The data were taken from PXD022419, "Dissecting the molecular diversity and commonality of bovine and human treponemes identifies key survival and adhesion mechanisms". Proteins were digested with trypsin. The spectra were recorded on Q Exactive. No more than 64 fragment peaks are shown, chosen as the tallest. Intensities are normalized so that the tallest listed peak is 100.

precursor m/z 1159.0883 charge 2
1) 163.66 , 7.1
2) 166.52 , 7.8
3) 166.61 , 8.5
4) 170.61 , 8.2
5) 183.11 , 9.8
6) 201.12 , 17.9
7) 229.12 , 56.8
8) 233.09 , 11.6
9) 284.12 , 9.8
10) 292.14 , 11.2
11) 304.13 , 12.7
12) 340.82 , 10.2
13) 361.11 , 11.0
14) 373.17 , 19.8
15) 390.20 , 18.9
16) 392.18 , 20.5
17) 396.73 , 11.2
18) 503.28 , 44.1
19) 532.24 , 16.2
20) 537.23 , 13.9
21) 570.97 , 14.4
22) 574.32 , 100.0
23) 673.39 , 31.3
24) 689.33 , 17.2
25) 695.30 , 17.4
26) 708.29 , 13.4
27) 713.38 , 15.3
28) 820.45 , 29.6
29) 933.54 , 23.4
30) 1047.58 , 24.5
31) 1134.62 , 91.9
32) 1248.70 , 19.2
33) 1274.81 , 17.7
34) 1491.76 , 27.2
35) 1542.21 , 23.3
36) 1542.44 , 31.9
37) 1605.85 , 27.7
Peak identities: 201.12 -> a2 | 229.12 -> b2 | 373.17 -> y3-NH3 | 390.20 -> y3 | 392.18 -> b3 | 503.28 -> y4 | 537.23 -> b4-H2O | 574.32 -> y5 | 673.39 -> y6 | 695.30 -> b6-H2O | 820.45 -> y7 | 933.54 -> y8 | 1047.58 -> y9 | 1134.62 -> y10 | 1491.76 -> y13
Hits:
1. EVYYSALDELSNLFVALQDK, 99%
PTMs: none | Chemical formula: C106H161N23O35 | Intensity explained: 63% | Bonds covered: 11 of 19 | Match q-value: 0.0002 | Observed mass: 2316.162 Da | Order taken from the database: E1-V2, Y4-L7, D8-L10, Q18-K20